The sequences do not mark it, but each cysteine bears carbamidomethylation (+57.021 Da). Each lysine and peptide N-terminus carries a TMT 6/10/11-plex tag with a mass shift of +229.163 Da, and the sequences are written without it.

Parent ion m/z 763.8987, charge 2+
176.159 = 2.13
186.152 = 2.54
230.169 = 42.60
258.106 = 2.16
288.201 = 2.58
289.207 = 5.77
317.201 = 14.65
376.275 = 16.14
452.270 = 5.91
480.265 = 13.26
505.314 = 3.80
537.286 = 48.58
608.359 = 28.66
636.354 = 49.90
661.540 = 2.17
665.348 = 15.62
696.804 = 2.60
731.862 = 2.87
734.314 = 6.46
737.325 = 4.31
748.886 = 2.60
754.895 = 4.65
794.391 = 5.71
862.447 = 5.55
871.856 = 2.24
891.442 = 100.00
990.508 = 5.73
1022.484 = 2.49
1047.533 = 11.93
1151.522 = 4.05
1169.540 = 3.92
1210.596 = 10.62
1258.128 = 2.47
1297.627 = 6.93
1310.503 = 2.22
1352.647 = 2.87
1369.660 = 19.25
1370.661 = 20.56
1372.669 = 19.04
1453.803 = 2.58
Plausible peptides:
1. SYGVPECEK - confident
Modified residues: only the fixed ones | Formula: C61[13C]8H109N13[15N]2O21S | Mass error: -1.6 ppm | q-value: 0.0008 | Protein match: Aminopeptidase N (ANPEP, P79171) | Location: 763-771 | Protein's organism: Felis catus | Peptide ends: one end was not made by the enzyme
Fragment matches: 891.442 y5; 636.354 b4; 537.286 b3; 230.169 cleaved tag; 608.359 a4; 376.275 y1; 665.348 y3; 317.201 b1; 480.265 b2; 1047.533 y7; 1210.596 y8; 452.270 a2; 289.207 a1; 990.508 y6; 794.391 y4; 862.447 b6; 754.895 parent-H2O(2+); 1151.522 b8; 505.314 y2; 1022.484 b7

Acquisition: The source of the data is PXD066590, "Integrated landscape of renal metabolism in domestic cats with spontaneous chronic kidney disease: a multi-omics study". The origin of the sample is Felis catus. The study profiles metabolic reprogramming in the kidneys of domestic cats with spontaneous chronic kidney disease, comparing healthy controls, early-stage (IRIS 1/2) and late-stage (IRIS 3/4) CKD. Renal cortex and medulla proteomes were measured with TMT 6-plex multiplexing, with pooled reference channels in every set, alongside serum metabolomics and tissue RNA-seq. Conditions of this sample: material: kidney cortex. Proteolysis: trypsin. The mass spectrometer was Orbitrap Fusion Lumos.